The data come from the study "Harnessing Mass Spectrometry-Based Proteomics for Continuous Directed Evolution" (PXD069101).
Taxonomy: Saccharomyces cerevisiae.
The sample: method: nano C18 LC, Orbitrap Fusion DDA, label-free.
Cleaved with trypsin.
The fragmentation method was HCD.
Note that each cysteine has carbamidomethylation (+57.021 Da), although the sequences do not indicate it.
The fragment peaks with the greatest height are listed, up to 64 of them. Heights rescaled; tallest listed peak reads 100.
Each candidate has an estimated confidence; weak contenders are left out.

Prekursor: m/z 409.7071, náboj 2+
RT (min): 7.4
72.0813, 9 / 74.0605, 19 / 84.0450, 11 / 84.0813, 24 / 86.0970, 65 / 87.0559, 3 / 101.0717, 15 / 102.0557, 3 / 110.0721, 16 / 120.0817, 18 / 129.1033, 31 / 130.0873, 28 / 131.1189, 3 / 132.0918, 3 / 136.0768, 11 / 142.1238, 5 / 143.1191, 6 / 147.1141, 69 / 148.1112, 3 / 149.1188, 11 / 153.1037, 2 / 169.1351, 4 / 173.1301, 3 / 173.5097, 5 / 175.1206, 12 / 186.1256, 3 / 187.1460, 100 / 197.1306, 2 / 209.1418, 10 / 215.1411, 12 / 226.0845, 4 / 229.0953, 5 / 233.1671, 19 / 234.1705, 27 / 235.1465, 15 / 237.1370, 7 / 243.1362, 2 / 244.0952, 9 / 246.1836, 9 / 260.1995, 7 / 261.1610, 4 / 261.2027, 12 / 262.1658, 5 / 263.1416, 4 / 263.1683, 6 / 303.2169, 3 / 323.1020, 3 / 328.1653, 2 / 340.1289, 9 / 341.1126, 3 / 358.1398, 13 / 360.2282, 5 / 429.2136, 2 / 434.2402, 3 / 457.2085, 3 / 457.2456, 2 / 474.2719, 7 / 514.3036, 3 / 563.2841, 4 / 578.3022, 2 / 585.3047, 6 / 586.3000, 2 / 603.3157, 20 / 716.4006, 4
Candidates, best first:
#1 SQQDNVK [probable]
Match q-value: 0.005
Source protein: Lysine--tRNA ligase, cytoplasmic (KRS1, P15180)
Location: 2-8
Protein's organism: Saccharomyces cerevisiae
Observed mass: 817.400 Da
Order taken from the database: S1-Q2, Q3-D4
Annotated peaks:
- 72.0813: imm(V)
- 84.0450: imm(Q-17)
- 84.0813: imm(K-17)
- 87.0559: imm(N)
- 101.0717: imm(Q)
- 129.1033: y1-18
- 130.0873: y1-17
- 147.1141: y1
- 246.1836: y2
- 360.2282: y3
- 457.2456: y4-18
- 585.3047: y5-18
- 603.3157: y5